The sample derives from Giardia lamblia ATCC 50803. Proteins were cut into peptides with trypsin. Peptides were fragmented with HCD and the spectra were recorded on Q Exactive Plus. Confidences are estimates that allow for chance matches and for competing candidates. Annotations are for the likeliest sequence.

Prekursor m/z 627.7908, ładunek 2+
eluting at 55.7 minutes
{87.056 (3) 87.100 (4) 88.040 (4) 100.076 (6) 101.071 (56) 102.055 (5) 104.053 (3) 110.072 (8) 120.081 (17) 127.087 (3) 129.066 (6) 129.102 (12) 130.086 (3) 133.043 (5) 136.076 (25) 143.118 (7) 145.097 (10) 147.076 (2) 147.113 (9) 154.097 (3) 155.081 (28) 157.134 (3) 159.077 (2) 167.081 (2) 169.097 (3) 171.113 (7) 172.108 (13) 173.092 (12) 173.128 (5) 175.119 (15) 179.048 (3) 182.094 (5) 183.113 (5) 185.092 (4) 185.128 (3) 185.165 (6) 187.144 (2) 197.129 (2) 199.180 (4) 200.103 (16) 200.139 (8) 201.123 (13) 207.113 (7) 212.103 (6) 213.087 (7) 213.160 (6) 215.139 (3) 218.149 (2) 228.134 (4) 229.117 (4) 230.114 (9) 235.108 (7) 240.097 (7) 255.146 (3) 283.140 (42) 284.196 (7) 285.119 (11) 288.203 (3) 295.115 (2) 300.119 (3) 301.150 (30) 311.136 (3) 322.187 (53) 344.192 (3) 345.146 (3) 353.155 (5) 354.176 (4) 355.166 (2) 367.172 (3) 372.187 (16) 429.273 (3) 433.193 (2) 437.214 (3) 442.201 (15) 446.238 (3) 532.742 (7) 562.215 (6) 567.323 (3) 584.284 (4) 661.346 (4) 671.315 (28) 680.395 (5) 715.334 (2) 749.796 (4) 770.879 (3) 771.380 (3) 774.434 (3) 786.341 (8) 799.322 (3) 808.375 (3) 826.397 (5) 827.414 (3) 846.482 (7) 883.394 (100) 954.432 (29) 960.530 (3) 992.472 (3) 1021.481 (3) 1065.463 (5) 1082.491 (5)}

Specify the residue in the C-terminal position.
Residue: arginine (R).

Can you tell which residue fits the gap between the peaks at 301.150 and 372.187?
They sit 71.037 apart, and that matches alanine (A) (residue mass 71.037).

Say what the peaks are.
y1 +R (175.119), y2 +F (322.187), y3 +D (437.214), y4 +F (584.284), y5 +S (671.315), y6 +D (786.341), y7 +P (883.394), y7 2+ (442.201), y8 +A (954.432), y9 +Q (1082.491), b2 +AT (173.092), b3 +Q (301.150), b4 +A (372.187), y7-H2O 2+ (433.193), y9-NH3 (1065.463), y9-H2O 2+ (532.742), b2-H2O (155.081), b3-H2O (283.140), b4-H2O (354.176), a2 (145.097), a4 (344.192), int AP (169.097), int QA-CO (172.108), int PD-CO (185.092), int QA (200.103), int SF-CO (207.113), int TQ-H2O (212.103), int PD (213.087), int TQ (230.114), int SF (235.108), int PDS (300.119), int PDSFD (562.215), imm D (88.040), imm Q (101.071), imm F (120.081)

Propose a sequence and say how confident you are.
ATQAPDSFDFR (0.99)